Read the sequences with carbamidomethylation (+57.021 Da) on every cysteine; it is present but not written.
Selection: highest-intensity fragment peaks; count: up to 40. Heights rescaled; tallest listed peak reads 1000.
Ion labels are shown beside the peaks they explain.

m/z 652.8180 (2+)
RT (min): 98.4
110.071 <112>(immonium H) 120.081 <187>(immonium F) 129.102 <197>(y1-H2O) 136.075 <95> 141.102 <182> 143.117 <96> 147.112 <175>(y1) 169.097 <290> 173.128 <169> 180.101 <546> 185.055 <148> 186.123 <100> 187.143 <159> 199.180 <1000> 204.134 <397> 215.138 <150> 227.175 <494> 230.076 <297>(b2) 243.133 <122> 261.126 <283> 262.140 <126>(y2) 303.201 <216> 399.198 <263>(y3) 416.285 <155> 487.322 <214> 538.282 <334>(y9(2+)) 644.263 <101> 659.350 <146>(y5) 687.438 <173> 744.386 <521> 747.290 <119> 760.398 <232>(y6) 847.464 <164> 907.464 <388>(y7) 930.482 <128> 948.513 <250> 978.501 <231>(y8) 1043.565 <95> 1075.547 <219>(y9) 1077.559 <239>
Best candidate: DNPAFTFLHDK (high)
Formula: C60H85N15O18
Theoretical neutral mass: 1303.6197 Da
Precursor error: +1.3 ppm
Share of listed intensity explained: 31%
Bond coverage: 8 of 10
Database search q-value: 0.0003
From protein: SURP and G-patch domain-containing protein 1 (Sugp1, Q8CH02)
Protein's organism: Mus musculus
Residues whose order the peaks leave open: D1-N2, F7-L8

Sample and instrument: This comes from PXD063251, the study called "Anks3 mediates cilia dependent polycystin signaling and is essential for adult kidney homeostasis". The material is from Mus musculus. Recorded for this sample: strain: Pkd1 flox/flox; Pax8rtTA; TetOCre; material: primary kidney cell culture; extract: anti-Anks3 immunoprecipitate, 75 kDa gel band. Proteins were subjected to digestion with trypsin. The mass spectrometer was Q Exactive Plus.